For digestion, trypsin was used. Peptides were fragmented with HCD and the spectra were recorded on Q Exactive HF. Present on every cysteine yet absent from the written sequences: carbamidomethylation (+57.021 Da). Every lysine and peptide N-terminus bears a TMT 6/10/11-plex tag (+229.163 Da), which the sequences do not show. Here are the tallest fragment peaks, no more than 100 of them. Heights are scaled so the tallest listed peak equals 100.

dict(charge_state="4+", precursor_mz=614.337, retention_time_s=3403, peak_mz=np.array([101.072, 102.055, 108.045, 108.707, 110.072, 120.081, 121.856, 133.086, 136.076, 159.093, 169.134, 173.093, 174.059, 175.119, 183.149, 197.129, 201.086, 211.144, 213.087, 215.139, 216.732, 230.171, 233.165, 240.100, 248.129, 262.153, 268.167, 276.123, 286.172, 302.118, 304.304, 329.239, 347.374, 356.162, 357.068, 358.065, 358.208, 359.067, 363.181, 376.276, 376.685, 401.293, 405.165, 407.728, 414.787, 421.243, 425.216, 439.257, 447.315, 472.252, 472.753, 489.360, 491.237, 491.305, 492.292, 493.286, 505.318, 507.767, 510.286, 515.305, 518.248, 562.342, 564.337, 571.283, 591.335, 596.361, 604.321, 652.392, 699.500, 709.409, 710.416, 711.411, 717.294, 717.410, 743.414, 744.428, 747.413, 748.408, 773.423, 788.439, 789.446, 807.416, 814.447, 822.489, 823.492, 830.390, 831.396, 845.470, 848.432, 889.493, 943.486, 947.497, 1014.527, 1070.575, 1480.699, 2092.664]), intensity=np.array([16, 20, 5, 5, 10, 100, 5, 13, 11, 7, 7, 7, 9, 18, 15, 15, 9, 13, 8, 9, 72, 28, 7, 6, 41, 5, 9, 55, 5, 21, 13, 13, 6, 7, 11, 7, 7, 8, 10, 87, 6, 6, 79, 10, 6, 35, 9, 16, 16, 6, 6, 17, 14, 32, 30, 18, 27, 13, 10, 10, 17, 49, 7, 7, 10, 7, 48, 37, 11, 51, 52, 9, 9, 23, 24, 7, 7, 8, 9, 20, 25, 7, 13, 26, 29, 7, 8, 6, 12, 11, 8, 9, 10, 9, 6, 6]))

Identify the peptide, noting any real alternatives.
VPSTEAEALASSLM[Oxidation]GLFEK
P(correct): 0.98

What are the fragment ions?
m/z 120.081: F immonium
m/z 376.276: y1
m/z 652.392: y3
m/z 230.171: tag ion
m/z 505.318: y2
m/z 822.489: y5
m/z 743.414: b5
m/z 102.055: E immonium
m/z 814.447: b6
m/z 329.239: b1
m/z 1014.527: b8
m/z 943.486: b7
m/z 596.361: b4-H2O
m/z 747.413: y12-H2O 2+

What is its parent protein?
Rab GDP dissociation inhibitor beta (Gdi2, P50399), residues 119 to 137.

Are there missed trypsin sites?
No.

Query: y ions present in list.
y1, y2, y3 and y5.

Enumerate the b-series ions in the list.
b1, b5, b6, b7 and b8.